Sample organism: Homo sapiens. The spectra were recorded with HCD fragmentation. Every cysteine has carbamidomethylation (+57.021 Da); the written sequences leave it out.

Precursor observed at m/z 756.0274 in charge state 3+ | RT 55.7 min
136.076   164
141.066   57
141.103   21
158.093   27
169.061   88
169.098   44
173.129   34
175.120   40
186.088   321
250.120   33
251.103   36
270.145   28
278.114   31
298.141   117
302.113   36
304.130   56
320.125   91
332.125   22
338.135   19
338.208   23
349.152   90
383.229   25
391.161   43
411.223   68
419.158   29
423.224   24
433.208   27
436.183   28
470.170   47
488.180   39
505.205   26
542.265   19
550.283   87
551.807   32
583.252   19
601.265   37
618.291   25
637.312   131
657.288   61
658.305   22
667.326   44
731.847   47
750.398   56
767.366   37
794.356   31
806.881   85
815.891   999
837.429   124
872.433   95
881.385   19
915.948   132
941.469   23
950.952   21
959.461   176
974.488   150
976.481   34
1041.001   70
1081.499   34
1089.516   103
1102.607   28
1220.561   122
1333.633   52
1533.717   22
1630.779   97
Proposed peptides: {"ANYSSIPAEIMDHSISPFMR": "high"}
Modified residues: none; Elemental formula: C99H152N26O31S2; Theoretical neutral mass: 2265.0558 Da; Precursor error: +2.0 ppm; Cleavages seen: 16 of 19; From protein: Sulfotransferase 1C4 (SULT1C4, O75897); Protein positions: 245-264; Organism: Homo sapiens; Measured neutral mass: 2265.060 Da; Order not fixed by the main ion series: A1-N2, P17-M19
Peak annotations:
136.076 Y immonium
141.103 int PA-CO
158.093 a2
169.061 b2-NH3
169.098 int PA
175.120 y1
186.088 b2
250.120 int NY-CO
251.103 int YS
278.114 int NY
298.141 int PAE
320.125 int YSS-H2O
332.125 b3-NH3
338.135 int YSS
349.152 b3
411.223 int IPAE
419.158 b4-NH3
436.183 b4
505.205 b5-H2O
542.265 int PAEIM
550.283 y4
618.291 b6-H2O
637.312 y5
657.288 int PAEIMD
667.326 y11(2+)
731.847 y12(2+)
750.398 y6
767.366 y13(2+)
815.891 y14(2+)
837.429 y7
872.433 y15(2+)
915.948 y16(2+)
950.952 y17-NH3(2+)
959.461 y17(2+)
974.488 y8
1041.001 y18(2+)
1089.516 y9
1220.561 y10
1333.633 y11
1533.717 y13
1630.779 y14